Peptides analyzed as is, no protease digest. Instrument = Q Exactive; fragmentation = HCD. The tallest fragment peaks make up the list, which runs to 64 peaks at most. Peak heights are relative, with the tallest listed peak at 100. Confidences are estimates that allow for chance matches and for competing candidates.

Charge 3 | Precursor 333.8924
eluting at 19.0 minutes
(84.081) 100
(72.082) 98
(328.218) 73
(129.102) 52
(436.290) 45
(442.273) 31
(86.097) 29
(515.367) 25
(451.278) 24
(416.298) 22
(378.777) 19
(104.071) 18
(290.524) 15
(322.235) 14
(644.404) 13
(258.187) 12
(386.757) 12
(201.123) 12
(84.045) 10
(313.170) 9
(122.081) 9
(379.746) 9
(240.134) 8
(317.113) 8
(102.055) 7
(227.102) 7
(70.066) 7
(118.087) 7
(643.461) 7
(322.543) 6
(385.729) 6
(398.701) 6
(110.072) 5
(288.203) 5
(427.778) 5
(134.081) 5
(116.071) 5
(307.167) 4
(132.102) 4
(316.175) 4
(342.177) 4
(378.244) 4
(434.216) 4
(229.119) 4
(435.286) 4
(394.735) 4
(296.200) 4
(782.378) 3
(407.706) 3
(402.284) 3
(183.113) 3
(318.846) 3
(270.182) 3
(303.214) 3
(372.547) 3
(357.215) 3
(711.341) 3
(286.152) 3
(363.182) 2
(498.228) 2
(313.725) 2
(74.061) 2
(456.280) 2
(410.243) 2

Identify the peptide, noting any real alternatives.
KDLKVKRI 90%

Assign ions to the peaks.
72.082 (imm V), 84.081 (imm K-NH3), 86.097 (imm L/I), 132.102 (y1), 201.123 (int. DL-CO), 227.102 (b2-NH3), 229.119 (int. DL), 258.187 (y4++), 288.203 (y2), 313.725 (y5-NH3++), 322.235 (y5++), 328.218 (precursor-NH3+++), 357.215 (b3), 378.777 (y6++), 416.298 (y3), 427.778 (y7-NH3++), 436.290 (y7++), 456.280 (int. DLKV), 515.367 (y4), 643.461 (y5)

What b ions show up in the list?
b3.

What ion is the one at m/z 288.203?
m/z 288.203 corresponds to y2, i.e. the last 2 residues (RI), charge 1+.

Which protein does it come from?
Histone H2A.Z (H2AZ1, P0C0S5), residues 75 to 82 (not unique: other genes encoding it, 1).

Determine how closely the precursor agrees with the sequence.
The deviation from the calculated m/z of 333.8940 is -4.7 ppm.